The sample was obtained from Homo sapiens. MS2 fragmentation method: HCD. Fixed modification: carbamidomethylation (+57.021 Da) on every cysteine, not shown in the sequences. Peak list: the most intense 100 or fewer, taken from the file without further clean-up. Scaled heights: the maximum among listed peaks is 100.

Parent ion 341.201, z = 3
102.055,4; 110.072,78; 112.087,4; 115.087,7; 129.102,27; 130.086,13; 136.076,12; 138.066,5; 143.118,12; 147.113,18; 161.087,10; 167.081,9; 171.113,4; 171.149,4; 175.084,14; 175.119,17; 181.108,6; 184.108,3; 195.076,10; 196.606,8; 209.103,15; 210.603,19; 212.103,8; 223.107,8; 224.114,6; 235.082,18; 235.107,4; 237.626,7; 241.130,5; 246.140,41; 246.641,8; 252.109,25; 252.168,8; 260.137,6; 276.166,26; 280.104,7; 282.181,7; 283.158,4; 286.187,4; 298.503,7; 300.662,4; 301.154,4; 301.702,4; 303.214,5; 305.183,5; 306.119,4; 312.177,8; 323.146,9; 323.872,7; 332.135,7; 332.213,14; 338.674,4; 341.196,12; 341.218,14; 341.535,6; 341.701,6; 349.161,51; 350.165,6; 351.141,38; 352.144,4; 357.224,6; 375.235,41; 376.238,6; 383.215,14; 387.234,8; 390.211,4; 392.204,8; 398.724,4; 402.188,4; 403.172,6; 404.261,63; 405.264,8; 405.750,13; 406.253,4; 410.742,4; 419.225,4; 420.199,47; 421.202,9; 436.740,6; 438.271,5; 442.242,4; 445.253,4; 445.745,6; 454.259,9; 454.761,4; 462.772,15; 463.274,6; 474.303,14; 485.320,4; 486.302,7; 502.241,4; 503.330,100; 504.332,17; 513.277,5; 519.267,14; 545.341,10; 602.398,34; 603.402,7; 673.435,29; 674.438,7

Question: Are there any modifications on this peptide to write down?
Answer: No, nothing to report.

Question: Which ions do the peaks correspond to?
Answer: 503.330 y(4); 110.072 imm(H); 404.261 y(3); 349.161 b(3); 420.199 b(4); 602.398 y(5); 673.435 y(6); 129.102 y(1)-H2O; 252.109 internal NH; 210.603 b(4)^2; 147.113 y(1); 504.332 y(4) M+1; 209.103 internal HA; 462.772 y(8)^2; 519.267 b(5); 175.084 b(3)^2; 405.750 y(7)^2; 130.086 y(1)-NH3; 143.118 internal AV-CO; 195.076 b(2)-NH3; 454.259 y(8)-NH3^2; 323.146 internal NHA; 421.202 b(4) M+1; 405.264 y(3) M+1; 212.103 b(2); 392.204 a(4); 387.234 y(3)-NH3; 252.168 y(4)^2; 486.302 y(4)-NH3; 674.438 y(6) M+1; 603.402 y(5) M+1; 332.135 b(3)-NH3; 350.165 b(3) M+1; 403.172 b(4)-NH3; 357.224 internal VTR; 463.274 y(8)^2 M+1; 224.114 internal NH-CO; 181.108 internal HA-CO; 260.137 b(5)^2; 303.214 y(2); 286.187 y(2)-NH3; 502.241 b(5)-NH3; 406.253 y(7)^2 M+1; 485.320 y(4)-H2O; 454.761 y(8)-NH3^2 M+1; 402.188 b(4)-H2O; 171.113 internal AV; 301.702 y(5)^2; 112.087 imm(R-NH3); 184.108 a(2)

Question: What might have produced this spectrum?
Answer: PNHAVVTRK (firm, 99%)

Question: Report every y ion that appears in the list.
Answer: y1, y2, y3, y4, y5, y6, y7 and y8.